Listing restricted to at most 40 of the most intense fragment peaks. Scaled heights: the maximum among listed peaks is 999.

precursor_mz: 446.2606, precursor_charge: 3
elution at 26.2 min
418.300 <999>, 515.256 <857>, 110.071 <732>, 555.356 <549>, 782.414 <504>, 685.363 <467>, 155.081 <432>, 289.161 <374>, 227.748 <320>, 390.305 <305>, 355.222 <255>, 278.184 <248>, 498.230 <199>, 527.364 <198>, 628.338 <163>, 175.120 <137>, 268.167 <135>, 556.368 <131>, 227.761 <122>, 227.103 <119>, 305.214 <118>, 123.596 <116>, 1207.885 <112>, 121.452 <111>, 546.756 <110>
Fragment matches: 175.120 [y1], 289.161 [y2], 515.256 [y4], 628.338 [y5], 685.363 [y6], 782.414 [y7], 418.300 [b1], 555.356 [b2], 278.184 [b2^2], 355.222 [b4^2], 498.230 [y4-17], 390.305 [a1], 527.364 [a2], 155.081 [PG internal], 227.103 [PE internal], 268.167 [PGL internal], 110.071 [imm. H], 305.214 [cleaved tag]
Candidate: (tmtpro)-LHPGLPENR (very strong, 99%)
PTMs: a TMTpro tag on the N-terminus
Theoretical neutral mass: 1335.7584 Da
Intensity explained: 87%
Cleavages seen: 7 of 8
Protein match: F-actin-uncapping protein LRRC16A (CARMIL1, Q5VZK9)
Protein positions: 1215-1223
Organism: Homo sapiens

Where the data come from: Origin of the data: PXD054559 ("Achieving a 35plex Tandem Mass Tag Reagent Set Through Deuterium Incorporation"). Sample: Homo sapiens. The sample: material: cells. Proteolysis: trypsin. Note that fragmentation was by HCD.